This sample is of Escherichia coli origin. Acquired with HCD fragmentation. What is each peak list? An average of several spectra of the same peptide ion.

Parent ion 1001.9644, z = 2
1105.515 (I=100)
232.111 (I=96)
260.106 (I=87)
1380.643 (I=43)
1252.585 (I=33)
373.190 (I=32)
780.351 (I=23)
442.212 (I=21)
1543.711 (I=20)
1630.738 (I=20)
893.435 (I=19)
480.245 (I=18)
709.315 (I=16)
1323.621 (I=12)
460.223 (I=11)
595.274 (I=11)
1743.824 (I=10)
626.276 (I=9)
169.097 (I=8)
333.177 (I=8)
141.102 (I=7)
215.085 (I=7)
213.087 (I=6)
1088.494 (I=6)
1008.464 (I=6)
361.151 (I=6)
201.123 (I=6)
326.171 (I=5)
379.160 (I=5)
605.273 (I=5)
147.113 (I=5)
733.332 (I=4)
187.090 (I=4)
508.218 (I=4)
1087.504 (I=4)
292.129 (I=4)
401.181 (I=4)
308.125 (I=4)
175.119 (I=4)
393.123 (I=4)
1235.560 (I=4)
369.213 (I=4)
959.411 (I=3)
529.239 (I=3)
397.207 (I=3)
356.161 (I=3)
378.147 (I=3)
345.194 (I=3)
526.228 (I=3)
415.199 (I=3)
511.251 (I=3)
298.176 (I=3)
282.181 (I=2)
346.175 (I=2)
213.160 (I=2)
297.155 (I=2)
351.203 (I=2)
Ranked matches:
  C[Carbamidomethyl]VLSYGAFPDIANDFGEK (0.99)
Chemical formula: C90H131N21O29S; Matched intensity: 89%; Cleavages seen: 15 of 17; Source protein: Hydrogenase-1 large chain (hyaB, P0ACD8); Organism: Escherichia coli
Matched peaks: {"147.11": "y1", "201.12": "internal LS", "213.09": "internal PD", "213.16": "internal VL", "232.11": "a2", "260.11": "b2", "292.13": "internal YGA", "308.13": "internal SYG", "326.17": "internal PDI", "333.18": "y3", "345.19": "a3", "373.19": "b3", "379.16": "internal SYGA", "397.21": "internal PDIA", "442.21": "b4-18", "460.22": "b4", "480.25": "y4", "511.25": "internal PDIAN", "595.27": "y5", "605.27": "b5-18", "626.28": "internal PDIAND", "709.32": "y6", "733.33": "b7-18", "780.35": "y7", "893.44": "y8", "1008.46": "y9", "1087.50": "y10-18", "1088.49": "y10-17", "1105.52": "y10", "1235.56": "y11-17", "1252.59": "y11", "1323.62": "y12", "1380.64": "y13", "1543.71": "y14", "1630.74": "y15", "1743.82": "y16"}